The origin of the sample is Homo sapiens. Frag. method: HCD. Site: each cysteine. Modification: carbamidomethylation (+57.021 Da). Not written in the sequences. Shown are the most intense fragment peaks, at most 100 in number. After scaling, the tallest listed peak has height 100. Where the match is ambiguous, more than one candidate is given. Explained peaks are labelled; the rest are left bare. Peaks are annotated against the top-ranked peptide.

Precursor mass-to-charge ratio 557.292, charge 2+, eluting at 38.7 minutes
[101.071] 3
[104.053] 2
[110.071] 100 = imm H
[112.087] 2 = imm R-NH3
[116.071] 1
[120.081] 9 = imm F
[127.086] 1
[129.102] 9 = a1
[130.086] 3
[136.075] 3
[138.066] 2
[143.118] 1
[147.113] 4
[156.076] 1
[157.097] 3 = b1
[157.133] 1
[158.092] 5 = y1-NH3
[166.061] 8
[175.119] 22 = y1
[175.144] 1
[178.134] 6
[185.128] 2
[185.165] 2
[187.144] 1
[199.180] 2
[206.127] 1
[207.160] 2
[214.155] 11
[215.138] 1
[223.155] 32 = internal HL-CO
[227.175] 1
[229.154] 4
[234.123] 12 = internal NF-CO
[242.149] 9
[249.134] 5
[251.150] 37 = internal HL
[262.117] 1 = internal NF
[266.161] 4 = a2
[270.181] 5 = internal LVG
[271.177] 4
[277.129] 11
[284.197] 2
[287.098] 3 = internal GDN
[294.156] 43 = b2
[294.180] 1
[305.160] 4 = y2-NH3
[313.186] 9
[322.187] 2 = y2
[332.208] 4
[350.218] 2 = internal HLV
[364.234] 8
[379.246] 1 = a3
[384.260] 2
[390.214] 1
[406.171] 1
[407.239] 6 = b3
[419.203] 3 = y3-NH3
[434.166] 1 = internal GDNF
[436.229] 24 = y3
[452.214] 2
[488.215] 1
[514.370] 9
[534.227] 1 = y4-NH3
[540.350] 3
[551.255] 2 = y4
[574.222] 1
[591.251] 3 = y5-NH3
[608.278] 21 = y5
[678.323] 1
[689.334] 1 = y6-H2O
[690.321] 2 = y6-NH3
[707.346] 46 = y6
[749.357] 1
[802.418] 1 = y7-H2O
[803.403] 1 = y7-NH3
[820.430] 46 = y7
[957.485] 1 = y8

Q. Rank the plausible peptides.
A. [Carbamyl]-LHLVGDNFR, very high, 99%

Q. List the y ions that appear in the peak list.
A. y1, y2, y3, y4, y5, y6, y7 and y8.